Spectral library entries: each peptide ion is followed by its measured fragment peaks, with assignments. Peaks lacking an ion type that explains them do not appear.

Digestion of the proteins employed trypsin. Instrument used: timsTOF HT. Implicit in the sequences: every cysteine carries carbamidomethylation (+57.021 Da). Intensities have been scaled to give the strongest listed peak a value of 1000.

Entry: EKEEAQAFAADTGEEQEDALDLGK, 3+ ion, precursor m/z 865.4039
(359.158) 182 AADT internal
(432.247) 1000 y4
(494.752) 521 y9^2
(545.332) 507 y5
(559.268) 283 y10^2
(616.371) 268 y6
(637.287) 143 b12-H2O^2
(646.301) 477 b12^2
(674.807) 312 b13^2
(731.398) 660 y7
(739.331) 299 b14^2
(739.826) 399 b14^2 13C
(786.361) 480 b7
(794.857) 594 b15-H2O^2
(803.844) 806 b15^2
(831.387) 359 y16^2
(860.432) 655 y8
(867.886) 267 b16^2
(933.427) 302 b8
(970.498) 209 y9-H2O
(986.473) 179 b9-H2O
(988.500) 746 y9
(1004.471) 776 b9
(1117.535) 149 y10
(1118.530) 172 y10 13C
(1139.491) 203 b21^2
(1303.605) 844 y12
(1330.600) 170 b13-H2O
(1404.645) 303 y13
(1519.674) 635 y14
(1590.715) 605 y15
(1643.750) 164 y16-H2O
(1863.789) 638 b17
(1879.864) 376 y18
(1978.826) 260 b18
(2049.848) 236 b19
(2162.947) 374 b20
(2259.968) 191 b21-H2O
(2391.043) 494 b22
(2448.066) 206 b23
Match probability: 99%

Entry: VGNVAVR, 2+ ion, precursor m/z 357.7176
(271.141) 27 b3
(274.189) 13 y2
(328.199) 17 y3-NH3
(342.178) 15 GNVA internal
(345.225) 148 y3
(444.294) 136 y4
(541.310) 29 y5-NH3
(558.338) 283 y5
(598.333) 168 y6-NH3
(615.359) 1000 y6
Match probability: 99%

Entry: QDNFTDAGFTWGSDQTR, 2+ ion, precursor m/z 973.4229
(488.175) 19 b4-NH3
(505.207) 34 b4
(519.255) 25 y4
(588.237) 13 b5-H2O
(589.226) 24 b5-NH3
(606.252) 16 b5
(606.290) 20 y5
(663.310) 112 y6
(703.261) 31 b6-H2O
(704.262) 32 b6-NH3
(775.293) 51 b7-NH3
(832.313) 26 b8-NH3
(849.386) 68 y7
(950.428) 58 y8
(964.406) 85 p-H2O^2
(979.391) 16 b9-NH3
(1097.492) 23 y9
(1154.531) 37 y10
(1225.548) 12 y11
(1441.643) 16 y13
(1702.741) 47 y15
(1945.836) 1000 p
Match probability: 99%